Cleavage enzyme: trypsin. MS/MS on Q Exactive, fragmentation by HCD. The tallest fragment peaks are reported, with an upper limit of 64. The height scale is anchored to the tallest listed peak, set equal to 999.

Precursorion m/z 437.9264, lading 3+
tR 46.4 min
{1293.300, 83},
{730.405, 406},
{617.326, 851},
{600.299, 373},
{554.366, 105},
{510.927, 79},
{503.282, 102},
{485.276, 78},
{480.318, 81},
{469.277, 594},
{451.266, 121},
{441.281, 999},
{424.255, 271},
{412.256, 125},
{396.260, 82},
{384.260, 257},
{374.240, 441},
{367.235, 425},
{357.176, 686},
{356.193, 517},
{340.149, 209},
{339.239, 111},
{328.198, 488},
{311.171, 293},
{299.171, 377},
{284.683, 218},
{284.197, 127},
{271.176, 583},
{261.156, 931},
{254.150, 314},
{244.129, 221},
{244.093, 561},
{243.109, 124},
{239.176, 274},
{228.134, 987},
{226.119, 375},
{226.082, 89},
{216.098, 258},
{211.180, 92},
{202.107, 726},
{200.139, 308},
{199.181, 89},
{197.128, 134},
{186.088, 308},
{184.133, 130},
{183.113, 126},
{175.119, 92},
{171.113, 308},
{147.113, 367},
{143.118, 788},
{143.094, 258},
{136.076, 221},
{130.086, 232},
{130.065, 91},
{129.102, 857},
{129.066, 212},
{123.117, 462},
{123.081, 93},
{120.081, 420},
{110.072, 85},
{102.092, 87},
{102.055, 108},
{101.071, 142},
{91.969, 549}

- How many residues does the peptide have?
  Peptide length = 13 residues.

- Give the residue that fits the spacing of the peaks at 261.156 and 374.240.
  A gap of 113.084 fits leucine or isoleucine (L/I), residue mass 113.084.

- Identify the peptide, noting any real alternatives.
  AGGILGILNELNK, 99%

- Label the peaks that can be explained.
    147.113 y1
  261.156 y2
  374.240 y3
  503.282 y4
  617.326 y5
  730.405 y6
  129.066 b2
  186.088 b3
  299.171 b4
  412.256 b5
  469.277 b6
  129.102 y1-18
  130.086 y1-17
  244.129 y2-17
  485.276 y4-18
  600.299 y5-17
  451.266 b6-18
  101.071 a2
  271.176 a4
  384.260 a5
  441.281 a6
  228.134 int. GGI
  284.197 int. GIL
  357.176 int. LNE
  102.055 imm. E

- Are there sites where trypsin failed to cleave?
  None were missed.